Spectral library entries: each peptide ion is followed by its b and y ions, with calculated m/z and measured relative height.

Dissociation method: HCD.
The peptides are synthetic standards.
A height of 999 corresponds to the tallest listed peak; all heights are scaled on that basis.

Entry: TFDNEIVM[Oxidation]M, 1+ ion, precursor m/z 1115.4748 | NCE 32
249.123 155 b_2
297.094 444 y_2
364.150 156 b_3
396.162 320 y_3
478.193 202 b_4
509.246 38 y_4
607.236 999 b_5
720.320 237 b_6
819.388 73 b_7

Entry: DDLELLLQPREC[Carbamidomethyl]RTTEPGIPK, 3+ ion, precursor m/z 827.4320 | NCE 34
147.113 317 y_1
231.061 95 b_2
244.166 999 y_2
344.145 126 b_3
473.188 149 b_4
511.324 64 y_5
579.800 29 y_10++
586.272 88 b_5
699.356 90 b_6
770.899 37 y_13++
812.440 43 b_7
819.917 29 b_13++
834.928 34 y_14++
870.441 45 b_14++
891.470 132 y_15++
920.965 37 b_15++
940.499 36 b_8
948.012 253 y_16++
985.486 142 b_16++
1004.554 273 y_17++
1062.523 460 b_18++
1069.075 156 y_18++
1119.065 202 b_19++
1125.617 39 y_19++

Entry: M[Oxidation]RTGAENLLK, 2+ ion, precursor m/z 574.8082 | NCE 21
147.113 476 y_1
260.197 232 y_2
388.671 178 b_7++
445.213 837 b_8++
487.324 228 y_4
662.293 198 b_6
776.336 216 b_7
889.420 834 b_8
1002.504 999 b_9

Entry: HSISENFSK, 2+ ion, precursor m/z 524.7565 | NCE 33
147.113 999 y_1
225.098 624 b_2
234.145 438 y_2
338.182 94 b_3
381.213 178 y_3
495.256 134 y_4
554.257 130 b_5
668.300 420 b_6
711.331 284 y_6
815.368 205 b_7
824.415 410 y_7
902.400 218 b_8
911.447 847 y_8

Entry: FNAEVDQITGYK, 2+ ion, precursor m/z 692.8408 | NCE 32
147.113 128 y_1
262.119 999 b_2
310.176 77 y_2
333.156 330 b_3
367.198 256 y_3
462.198 102 b_4
468.245 493 y_4
561.267 18 b_5
581.329 152 y_5
676.294 7 b_6
709.388 186 y_6
804.352 4 b_7
824.415 575 y_7
923.483 569 y_8
1052.526 323 y_9
1123.563 508 y_10
1237.606 68 y_11

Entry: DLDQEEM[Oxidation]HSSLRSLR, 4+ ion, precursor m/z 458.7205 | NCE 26
175.119 31 y_1
229.118 173 b_2
319.186 12 y_8+++
344.145 34 b_3
366.230 38 y_6++
368.198 9 y_9+++
409.746 99 y_7++
411.212 15 y_10+++
454.226 60 y_11+++
478.275 153 y_8++
496.912 150 y_12+++
535.255 999 y_13+++
551.793 103 y_9++
616.314 231 y_10++
680.836 500 y_11++

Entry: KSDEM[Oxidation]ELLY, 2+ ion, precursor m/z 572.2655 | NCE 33
182.081 994 y_1
295.165 214 y_2
304.123 84 b_5++
331.161 54 b_3
368.645 157 b_6++
460.204 61 b_4
607.239 132 b_5
684.327 24 y_5
736.282 999 b_6
849.366 908 b_7
962.450 352 b_8

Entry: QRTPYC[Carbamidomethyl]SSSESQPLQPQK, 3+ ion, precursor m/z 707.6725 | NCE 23
275.171 37 y_2
285.167 35 b_2
355.713 210 y_6++
372.224 611 y_3
386.215 36 b_3
403.684 41 b_6++
463.259 39 y_8++
500.283 60 y_4
598.754 189 b_10++
642.270 168 b_11++
646.331 68 b_5
658.328 46 y_12++
706.299 373 b_12++
710.420 999 y_6
806.361 77 b_6
811.367 104 b_14++
819.875 41 y_14++
838.478 92 y_7
875.397 353 b_15++
893.393 48 b_7
925.510 217 y_8
980.425 72 b_8
1054.553 46 y_9
1141.585 80 y_10
1196.500 73 b_10
1283.532 53 b_11
1411.591 150 b_12

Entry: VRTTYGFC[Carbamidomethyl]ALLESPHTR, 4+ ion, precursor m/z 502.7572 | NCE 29
175.119 121 y_1
207.116 47 y_3++
255.643 48 y_4++
276.167 90 y_2
299.159 134 y_5++
339.682 39 b_6++
363.680 75 y_6++
395.201 224 y_10+++
413.216 144 b_7++
413.226 144 y_3
420.222 486 y_7++
444.224 69 y_11+++
458.272 113 b_4
476.764 318 y_8++
510.278 408 y_4
512.283 345 y_9++
528.750 42 b_9++
578.287 32 b_15+++
592.298 289 y_10++
597.310 709 y_5
621.336 171 b_5
678.357 999 b_6
726.353 855 y_6
825.425 622 b_7
839.437 487 y_7
952.521 183 y_8
985.456 51 b_8
1056.493 86 b_9

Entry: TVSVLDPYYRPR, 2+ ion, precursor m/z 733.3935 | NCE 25
175.119 19 y_1
201.123 24 b_2
272.172 20 y_2
387.224 18 b_4
426.230 999 y_6++
615.335 155 b_6
633.336 57 y_10++
851.452 409 y_6
966.479 25 y_7

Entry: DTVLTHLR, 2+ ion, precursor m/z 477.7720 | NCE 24
175.119 78 y_1
217.082 303 b_2
263.658 37 y_4++
288.203 86 y_2
316.150 311 b_3
320.200 161 y_5++
369.735 492 y_6++
420.259 192 y_7++
425.262 235 y_3
429.234 80 b_4
526.310 801 y_4
530.282 36 b_5
639.394 999 y_5
667.341 27 b_6
738.462 384 y_6
780.425 31 b_7

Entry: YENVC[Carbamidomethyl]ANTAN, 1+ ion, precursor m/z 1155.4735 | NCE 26
407.156 843 b_3
506.225 619 b_4
650.256 792 y_6
666.255 999 b_5
851.335 625 b_7
1023.420 574 b_9

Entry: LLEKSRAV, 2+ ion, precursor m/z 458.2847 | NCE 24
118.086 28 y_1
189.123 16 y_2
227.175 554 b_2
280.679 26 y_5++
345.201 475 y_6++
356.218 152 b_3
364.227 86 b_6++
399.745 74 b_7++
401.743 696 y_7++
432.257 293 y_4
484.313 22 b_4
560.352 411 y_5
571.345 9 b_5
689.394 999 y_6
802.478 85 y_7

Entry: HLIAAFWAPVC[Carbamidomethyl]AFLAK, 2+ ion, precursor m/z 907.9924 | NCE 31
147.113 82 y_1
218.150 82 y_2
251.150 999 b_2
331.234 74 y_3
364.234 285 b_3
435.271 239 b_4
478.302 117 y_4
506.309 277 b_5
549.340 70 y_5
553.811 21 b_10++
653.377 230 b_6
709.370 110 y_6
839.456 134 b_7
839.463 134 y_15++
905.491 583 y_8
910.493 296 b_8
976.528 220 y_9
1162.608 218 y_10
1309.676 155 y_11
1337.682 29 b_12
1380.713 127 y_12
1451.750 164 y_13
1564.834 151 y_14